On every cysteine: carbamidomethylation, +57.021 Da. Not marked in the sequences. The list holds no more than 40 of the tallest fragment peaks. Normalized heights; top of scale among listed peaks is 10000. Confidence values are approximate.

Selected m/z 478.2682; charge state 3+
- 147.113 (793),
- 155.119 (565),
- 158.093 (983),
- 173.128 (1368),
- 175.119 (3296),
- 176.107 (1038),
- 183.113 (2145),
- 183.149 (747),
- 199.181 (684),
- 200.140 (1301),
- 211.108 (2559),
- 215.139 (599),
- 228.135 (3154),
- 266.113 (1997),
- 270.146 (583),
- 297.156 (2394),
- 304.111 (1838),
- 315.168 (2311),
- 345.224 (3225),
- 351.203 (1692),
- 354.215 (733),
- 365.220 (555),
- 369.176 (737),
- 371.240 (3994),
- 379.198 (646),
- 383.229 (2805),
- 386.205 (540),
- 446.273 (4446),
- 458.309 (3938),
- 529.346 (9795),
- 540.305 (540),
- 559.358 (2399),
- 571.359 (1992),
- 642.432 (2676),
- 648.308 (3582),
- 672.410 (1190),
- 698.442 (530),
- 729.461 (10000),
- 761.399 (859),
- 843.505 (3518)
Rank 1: RNVYDLTSIPVR
Posterior probability: 90%
Modified residues: none; Monoisotopic mass: 1431.7834 Da; Error: -0.4 ppm; Matched intensity: 19%; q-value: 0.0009; Protein match: Fas associated factor 1 (FAF1, A0A3Q1MGZ7); Residues: 222-233; Species: Bos taurus; Precursor neutral mass: 1431.783 Da; Order taken from the database: R1-D5, S8-I9, P10-V11
Interpreted peaks:
371.240 → y3
648.308 → b5
175.119 → y1
571.359 → y5
672.410 → y6
158.093 → y1-NH3
761.399 → b6
354.215 → y3-NH3
Likely also present: LNSLAIGLR/2 at m/z 478.80, with b2 228.135, b3 315.168, y3 345.224, y4 458.309, y5 529.346, y6 642.432, y7 729.461, y8 843.505

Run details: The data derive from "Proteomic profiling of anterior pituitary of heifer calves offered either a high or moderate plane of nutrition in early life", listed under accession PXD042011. The analysed material came from Bos taurus. Conditions of this sample: material: anterior pituitary; time: 21 weeks of age. Digestion was done with trypsin. Instrument and fragmentation method: Q Exactive HF, HCD.